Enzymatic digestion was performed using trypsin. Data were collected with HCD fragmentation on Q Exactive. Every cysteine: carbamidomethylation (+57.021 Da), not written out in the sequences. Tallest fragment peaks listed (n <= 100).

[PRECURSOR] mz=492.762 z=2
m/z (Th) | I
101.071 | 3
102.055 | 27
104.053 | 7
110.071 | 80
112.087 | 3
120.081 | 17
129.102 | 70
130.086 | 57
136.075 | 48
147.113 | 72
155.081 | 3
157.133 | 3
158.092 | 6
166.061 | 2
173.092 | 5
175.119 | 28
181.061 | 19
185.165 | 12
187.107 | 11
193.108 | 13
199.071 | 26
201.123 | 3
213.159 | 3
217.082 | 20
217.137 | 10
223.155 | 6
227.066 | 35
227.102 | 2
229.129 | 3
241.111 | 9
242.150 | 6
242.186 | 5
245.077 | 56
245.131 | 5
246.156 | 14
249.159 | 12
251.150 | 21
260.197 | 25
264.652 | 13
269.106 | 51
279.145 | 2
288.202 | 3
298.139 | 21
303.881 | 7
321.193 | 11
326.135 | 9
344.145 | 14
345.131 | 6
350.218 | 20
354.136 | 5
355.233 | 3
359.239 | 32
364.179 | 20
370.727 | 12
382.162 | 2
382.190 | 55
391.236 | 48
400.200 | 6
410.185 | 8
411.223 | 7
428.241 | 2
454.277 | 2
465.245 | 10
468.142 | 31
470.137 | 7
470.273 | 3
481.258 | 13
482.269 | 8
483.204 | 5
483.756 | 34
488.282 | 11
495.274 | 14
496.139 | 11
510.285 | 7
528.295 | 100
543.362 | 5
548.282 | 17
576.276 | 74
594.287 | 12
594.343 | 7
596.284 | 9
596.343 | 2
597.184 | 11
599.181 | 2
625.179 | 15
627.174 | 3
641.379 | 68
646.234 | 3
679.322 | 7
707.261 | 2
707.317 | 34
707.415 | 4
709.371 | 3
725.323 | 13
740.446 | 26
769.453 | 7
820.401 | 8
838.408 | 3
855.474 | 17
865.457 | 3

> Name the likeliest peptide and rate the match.
EDVIHMLK
Assignment confidence: 99%

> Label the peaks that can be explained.
147.113  y1 +K
260.197  y2 +L
391.236  y3 +M
528.295  y4 +H
264.652  y4++
641.379  y5 +I
321.193  y5++
740.446  y6 +V
370.727  y6++
855.474  y7 +D
428.241  y7++
245.077  b2 +ED
344.145  b3 +V
594.287  b5 +IH
725.323  b6 +M
838.408  b7 +L
129.102  y1-H2O
130.086  y1-NH3
242.186  y2-H2O
510.285  y4-H2O
227.066  b2-H2O
326.135  b3-H2O
576.276  b5-H2O
707.317  b6-H2O
820.401  b7-H2O
102.055  a1
217.082  a2
483.756  p-H2O++
185.165  int. VI-CO
213.159  int. VI
217.137  int. ML-CO
223.155  int. IH-CO
241.111  int. HM-CO
245.131  int. ML
251.150  int. IH
269.106  int. HM
350.218  int. VIH
382.190  int. IHM
465.245  int. DVIH
481.258  int. VIHM
495.274  int. IHML
104.053  immonium M
110.071  immonium H

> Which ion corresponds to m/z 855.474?
m/z 855.474 = y7; the last 7 residues (DVIHMLK), charge 1+.

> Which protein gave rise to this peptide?
Filamin-A-interacting protein 1 (FILIP1, Q7Z7B0), residues 95 to 102.